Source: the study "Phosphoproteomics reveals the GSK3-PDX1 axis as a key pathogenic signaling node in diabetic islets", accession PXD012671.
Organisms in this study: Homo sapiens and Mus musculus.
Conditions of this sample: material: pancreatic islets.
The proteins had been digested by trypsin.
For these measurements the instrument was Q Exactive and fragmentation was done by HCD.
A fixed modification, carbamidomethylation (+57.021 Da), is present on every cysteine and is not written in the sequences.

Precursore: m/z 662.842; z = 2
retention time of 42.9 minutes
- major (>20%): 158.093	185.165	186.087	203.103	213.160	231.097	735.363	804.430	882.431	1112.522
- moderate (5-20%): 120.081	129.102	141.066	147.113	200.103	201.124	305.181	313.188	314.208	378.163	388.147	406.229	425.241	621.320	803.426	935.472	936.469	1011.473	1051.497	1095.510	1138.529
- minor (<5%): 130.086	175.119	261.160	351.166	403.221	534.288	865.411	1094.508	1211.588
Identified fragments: 147.11 y1 +K, 305.18 y3 +SA, 406.23 y4 +T, 534.29 y5 +Q, 621.32 y6 +S, 735.36 y7 +N, 882.43 y8 +F, 1011.47 y9 +E, 1112.52 y10 +T, 1211.59 y11 +V, 213.16 b2 +LV, 314.21 b3 +T, 129.10 y1-H2O, 130.09 y1-NH3, 201.12 y2-NH3, 865.41 y8-NH3, 1094.51 y10-H2O, 425.24 b4-H2O, 185.17 a2, 203.10 int. TE-CO, 231.10 int. TE, 378.16 int. TEF, 120.08 F immonium, 1095.51 y10-H2O 13C
Candidates:
#1 LVTEFNSQTSAK (confident, 99%)
Mods: none
Molecular formula: C57H93N15O21
Intensity explained: 70%
Bonds covered: 10 of 11
Organism: Homo sapiens
Measured neutral mass: 1323.669 Da
Order not fixed by the main ion series: S10-A11